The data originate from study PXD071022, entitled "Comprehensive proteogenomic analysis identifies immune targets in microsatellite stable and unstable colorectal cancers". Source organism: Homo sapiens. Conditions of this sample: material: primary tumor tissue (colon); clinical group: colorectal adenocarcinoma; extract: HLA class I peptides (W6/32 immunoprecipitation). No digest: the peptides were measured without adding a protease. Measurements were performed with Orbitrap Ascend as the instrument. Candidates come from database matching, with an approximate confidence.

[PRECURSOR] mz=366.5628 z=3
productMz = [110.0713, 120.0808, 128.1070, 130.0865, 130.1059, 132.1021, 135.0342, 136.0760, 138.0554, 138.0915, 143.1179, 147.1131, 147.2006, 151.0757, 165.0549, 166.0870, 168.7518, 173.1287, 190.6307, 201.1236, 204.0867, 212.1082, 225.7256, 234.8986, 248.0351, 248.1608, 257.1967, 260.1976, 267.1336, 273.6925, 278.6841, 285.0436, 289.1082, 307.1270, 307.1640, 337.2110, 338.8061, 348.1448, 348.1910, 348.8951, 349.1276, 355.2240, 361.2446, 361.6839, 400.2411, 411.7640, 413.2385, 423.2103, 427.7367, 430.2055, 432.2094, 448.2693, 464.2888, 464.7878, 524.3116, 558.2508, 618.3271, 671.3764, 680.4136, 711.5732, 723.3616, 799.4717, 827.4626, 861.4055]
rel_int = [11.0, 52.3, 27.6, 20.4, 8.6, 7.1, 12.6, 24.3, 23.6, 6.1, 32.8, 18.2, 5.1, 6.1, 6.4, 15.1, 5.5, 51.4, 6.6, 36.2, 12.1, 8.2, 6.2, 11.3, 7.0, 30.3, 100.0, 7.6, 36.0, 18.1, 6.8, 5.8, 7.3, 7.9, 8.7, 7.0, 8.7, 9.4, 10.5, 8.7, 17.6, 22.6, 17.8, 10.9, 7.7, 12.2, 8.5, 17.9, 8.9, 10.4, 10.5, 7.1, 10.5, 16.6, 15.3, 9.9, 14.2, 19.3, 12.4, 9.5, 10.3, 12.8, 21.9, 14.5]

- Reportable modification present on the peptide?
  No modifications to list.

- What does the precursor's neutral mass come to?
  1096.667 Da, the result of (m/z minus 1.00728) times 3.

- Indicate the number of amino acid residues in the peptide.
  9 residues.

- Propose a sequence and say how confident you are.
  GLKKFYITK
Reliability: 99%

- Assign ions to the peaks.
  y_1 +K	147.1131
y_2 +T	248.1608
y_3 +I	361.2446
y_4 +Y	524.3116
y_5 +F	671.3764
y_6 +K	799.4717
y_6^2+	400.2411
y_7^2+ +K	464.2888
y_1-17	130.0865
b_5-18^2+	278.6841
a_2	143.1179
imm(F)	120.0808
imm(Y)	136.0760

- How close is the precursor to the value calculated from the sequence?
  m/z (calc) = 366.5621; error = +1.9 ppm.

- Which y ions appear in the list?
  y1, y2, y3, y4, y5, y6 and y7.